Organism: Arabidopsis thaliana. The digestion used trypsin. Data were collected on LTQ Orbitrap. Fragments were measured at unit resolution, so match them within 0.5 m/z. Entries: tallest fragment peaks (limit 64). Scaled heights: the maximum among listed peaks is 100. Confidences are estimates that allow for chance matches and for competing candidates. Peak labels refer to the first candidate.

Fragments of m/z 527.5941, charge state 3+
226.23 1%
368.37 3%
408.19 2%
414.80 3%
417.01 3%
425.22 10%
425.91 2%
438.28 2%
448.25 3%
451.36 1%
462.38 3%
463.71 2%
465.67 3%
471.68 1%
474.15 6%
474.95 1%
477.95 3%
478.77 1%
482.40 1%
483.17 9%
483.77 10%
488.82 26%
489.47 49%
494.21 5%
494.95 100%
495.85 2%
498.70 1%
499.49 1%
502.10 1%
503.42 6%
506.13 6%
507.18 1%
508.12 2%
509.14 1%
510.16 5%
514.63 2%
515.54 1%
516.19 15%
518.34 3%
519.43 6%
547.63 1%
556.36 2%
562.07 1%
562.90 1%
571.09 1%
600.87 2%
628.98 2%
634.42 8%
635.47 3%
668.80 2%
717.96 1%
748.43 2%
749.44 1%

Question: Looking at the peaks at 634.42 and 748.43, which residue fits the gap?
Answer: The interval measures 114.01 and matches asparagine (N), residue mass 114.04.

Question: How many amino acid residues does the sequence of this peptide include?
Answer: It has 14 residues.

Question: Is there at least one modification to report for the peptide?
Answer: Yes. The peptide carries the following: phosphorylation on S5.

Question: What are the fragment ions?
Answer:
- 448.25: y4+
- 519.43: y5+ +A
- 634.42: y6+ +D
- 748.43: y7+ +N
- 488.82: y9++ +NN
- 368.37: b7-H3PO4++
- 425.22: b8-H3PO4++
- 483.17: b9-H3PO4++
- 518.34: b10-H3PO4++
- 494.95: prec-H3PO4+++
- 635.47: y6+ M+1
- 749.44: y7+ M+1

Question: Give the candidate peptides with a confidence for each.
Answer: KPVLS[Phospho]NNNDASTLK
Probability: 0.99